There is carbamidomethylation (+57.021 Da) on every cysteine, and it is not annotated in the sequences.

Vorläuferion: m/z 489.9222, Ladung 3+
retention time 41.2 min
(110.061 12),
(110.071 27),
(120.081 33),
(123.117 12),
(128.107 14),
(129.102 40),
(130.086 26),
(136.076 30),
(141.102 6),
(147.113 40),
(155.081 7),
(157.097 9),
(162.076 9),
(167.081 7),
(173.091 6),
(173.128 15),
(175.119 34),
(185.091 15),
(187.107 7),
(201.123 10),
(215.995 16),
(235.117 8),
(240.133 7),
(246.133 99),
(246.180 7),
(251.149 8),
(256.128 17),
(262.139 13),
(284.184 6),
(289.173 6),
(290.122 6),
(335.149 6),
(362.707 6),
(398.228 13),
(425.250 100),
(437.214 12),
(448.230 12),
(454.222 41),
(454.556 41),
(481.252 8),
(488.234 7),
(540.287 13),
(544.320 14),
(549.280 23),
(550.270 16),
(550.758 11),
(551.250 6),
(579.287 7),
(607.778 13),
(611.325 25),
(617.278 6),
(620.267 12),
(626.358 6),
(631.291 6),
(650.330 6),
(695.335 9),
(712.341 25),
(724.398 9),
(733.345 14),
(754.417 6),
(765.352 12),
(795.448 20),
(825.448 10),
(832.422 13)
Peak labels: 175.119 = y1; 136.076 = Imm-Y; 110.071 = Imm-H; 712.341 = y5; 549.280 = y4; 448.230 = y3; 650.330 = y10²⁺; 335.149 = y2; 141.102 = a2
Leading candidate: APHLHSLYTLCR
Match confidence: confident
PTMs: only the fixed ones
Mass error: -0.3 ppm
Explained intensity: 16%
Bonds covered: 6 of 11
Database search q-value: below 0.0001
Protein's organism: Mus musculus
Measured neutral mass: 1466.745 Da

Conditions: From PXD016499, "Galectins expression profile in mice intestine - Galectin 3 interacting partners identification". The material is from Mus musculus. Experimental condition: strain: C57BL/6; material: jejunum enterocytes. Digest: trypsin. Precursor fragmentation: HCD.